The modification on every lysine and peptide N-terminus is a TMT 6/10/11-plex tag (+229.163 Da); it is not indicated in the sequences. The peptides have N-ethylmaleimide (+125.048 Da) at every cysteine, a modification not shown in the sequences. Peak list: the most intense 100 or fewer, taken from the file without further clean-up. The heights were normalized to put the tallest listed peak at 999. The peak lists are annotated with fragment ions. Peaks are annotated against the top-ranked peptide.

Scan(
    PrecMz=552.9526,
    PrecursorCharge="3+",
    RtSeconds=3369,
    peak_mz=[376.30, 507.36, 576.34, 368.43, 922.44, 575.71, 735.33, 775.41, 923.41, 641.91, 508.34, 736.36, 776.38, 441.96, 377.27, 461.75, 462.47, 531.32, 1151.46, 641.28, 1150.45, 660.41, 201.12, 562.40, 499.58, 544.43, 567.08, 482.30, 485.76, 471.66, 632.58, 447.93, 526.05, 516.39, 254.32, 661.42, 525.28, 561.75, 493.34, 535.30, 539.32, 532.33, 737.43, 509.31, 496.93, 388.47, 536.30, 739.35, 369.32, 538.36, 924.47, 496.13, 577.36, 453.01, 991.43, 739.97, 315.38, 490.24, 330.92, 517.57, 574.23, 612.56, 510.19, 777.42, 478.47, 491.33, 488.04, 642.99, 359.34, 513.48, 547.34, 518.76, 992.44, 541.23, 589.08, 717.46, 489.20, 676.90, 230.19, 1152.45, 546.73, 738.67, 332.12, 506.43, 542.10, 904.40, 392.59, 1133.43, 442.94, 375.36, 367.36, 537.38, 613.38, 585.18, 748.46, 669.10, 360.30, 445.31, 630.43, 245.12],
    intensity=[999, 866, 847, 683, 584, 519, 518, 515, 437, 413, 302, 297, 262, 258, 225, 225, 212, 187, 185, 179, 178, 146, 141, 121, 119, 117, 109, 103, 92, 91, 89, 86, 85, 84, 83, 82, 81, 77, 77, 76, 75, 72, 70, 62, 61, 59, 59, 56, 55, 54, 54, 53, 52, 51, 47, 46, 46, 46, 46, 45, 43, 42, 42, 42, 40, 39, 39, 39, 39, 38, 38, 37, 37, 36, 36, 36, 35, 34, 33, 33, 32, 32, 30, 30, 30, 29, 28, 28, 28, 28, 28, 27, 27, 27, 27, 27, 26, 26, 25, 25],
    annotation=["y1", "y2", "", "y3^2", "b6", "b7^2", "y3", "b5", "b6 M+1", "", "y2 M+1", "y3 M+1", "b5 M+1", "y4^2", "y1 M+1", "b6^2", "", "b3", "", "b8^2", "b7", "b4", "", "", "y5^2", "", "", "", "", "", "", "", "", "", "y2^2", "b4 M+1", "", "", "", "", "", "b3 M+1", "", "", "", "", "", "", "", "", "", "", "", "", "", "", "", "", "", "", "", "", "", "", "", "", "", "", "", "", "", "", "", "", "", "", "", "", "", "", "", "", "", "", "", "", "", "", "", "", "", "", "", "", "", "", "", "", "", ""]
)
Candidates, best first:
1. TTVEDFCMK (prob. 99%)
Elemental formula: C67[13C]8H119N13[15N]2O22S2; Source protein: Developmentally-regulated GTP-binding protein 1 (Drg1, P32233); Residues: 316-324; Residues the ladder does not order: T1-V3

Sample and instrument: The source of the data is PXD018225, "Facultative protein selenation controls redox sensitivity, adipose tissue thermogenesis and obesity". Organism of origin: Mus musculus. Proteolysis: trypsin. How were the spectra acquired? On LTQ Orbitrap Velos, using CID. Expect fragment mass errors of up to 0.5 m/z.